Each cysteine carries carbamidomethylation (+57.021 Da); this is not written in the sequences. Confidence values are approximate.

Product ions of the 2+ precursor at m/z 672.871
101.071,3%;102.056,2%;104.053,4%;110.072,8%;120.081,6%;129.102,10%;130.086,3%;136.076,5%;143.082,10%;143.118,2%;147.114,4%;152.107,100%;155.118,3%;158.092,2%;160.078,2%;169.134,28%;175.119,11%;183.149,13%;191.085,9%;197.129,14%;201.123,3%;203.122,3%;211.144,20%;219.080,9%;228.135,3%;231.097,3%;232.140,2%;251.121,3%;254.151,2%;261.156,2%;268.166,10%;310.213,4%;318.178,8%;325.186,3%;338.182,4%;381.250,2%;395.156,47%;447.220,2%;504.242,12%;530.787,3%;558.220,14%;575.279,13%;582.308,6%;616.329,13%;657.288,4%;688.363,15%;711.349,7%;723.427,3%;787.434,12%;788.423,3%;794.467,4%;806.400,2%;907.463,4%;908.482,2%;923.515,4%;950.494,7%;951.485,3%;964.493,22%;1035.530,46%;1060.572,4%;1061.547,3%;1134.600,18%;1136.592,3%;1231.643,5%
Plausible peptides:
* LPVAGK(cr)EMIYR - 0.99
Formula: C62H101N15O16S; Matched intensity: 34%; Backbone bonds with an ion: 9 of 10; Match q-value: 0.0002; Source protein: tRNA/tmRNA (uracil-C(5))-methyltransferase (trmA, Q8X723); Location: 172-182; Protein's organism: Escherichia coli; Residues whose order the peaks leave open: M8-I9
What each peak is:
101.071,3% <?>;102.056,2% <imm E>;104.053,4% <imm M>;110.072,8% <?>;120.081,6% <?>;129.102,10% <?>;130.086,3% <?>;136.076,5% <imm Y>;143.082,10% <?>;143.118,2% <?>;147.114,4% <?>;152.107,100% <?>;155.118,3% <?>;158.092,2% <y(1)-NH3>;160.078,2% <?>;169.134,28% <?>;175.119,11% <y(1)>;183.149,13% <a(2)>;191.085,9% <?>;197.129,14% <?>;201.123,3% <?>;203.122,3% <?>;211.144,20% <b(2)>;219.080,9% <?>;228.135,3% <internal VAG>;231.097,3% <?>;232.140,2% <?>;251.121,3% <?>;254.151,2% <?>;261.156,2% <?>;268.166,10% <internal PVA>;310.213,4% <b(3)>;318.178,8% <?>;325.186,3% <internal AGK(cr)>;338.182,4% <y(2)>;381.250,2% <b(4)>;395.156,47% <?>;447.220,2% <?>;504.242,12% <?>;530.787,3% <?>;558.220,14% <?>;575.279,13% <?>;582.308,6% <y(4)>;616.329,13% <y(10)²⁺>;657.288,4% <?>;688.363,15% <?>;711.349,7% <y(5)>;723.427,3% <?>;787.434,12% <?>;788.423,3% <?>;794.467,4% <?>;806.400,2% <?>;907.463,4% <y(6)>;908.482,2% <?>;923.515,4% <?>;950.494,7% <?>;951.485,3% <?>;964.493,22% <y(7)>;1035.530,46% <y(8)>;1060.572,4% <?>;1061.547,3% <?>;1134.600,18% <y(9)>;1136.592,3% <?>;1231.643,5% <y(10)>

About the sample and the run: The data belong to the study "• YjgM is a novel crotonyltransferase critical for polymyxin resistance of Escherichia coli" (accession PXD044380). Organism of origin: Escherichia coli. Sample conditions: material: whole-cell protein; genotype: wild type; extract: crotonyl-lysine peptide enrichment. Digested with trypsin. Instrument used: Q Exactive. Fragmentation used: HCD.